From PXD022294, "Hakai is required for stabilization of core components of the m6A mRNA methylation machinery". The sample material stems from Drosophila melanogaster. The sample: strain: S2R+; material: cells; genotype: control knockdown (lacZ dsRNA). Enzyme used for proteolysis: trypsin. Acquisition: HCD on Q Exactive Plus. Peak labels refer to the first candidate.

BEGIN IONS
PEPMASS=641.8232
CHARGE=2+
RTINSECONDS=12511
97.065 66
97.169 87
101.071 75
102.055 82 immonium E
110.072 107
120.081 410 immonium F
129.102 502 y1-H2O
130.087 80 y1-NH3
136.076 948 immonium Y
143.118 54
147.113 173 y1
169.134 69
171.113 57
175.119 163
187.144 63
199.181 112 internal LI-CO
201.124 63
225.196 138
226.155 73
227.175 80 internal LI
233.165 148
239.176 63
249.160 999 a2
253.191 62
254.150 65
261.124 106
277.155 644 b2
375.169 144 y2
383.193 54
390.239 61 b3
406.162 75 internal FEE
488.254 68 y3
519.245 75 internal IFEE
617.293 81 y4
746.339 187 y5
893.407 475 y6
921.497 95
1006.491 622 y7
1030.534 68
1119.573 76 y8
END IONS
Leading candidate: YLIFEELC[Nethylmaleimide]K (high, 99%)
Modifications: N-ethylmaleimide on C8
Chemical formula: C61H91N11O17S
Precursor mass error: +0.3 ppm
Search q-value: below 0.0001
Protein: RE04053p (Upf2, Q9W3L1)
Location: 720-728
Organism: Drosophila melanogaster
Neutral mass: 1281.632 Da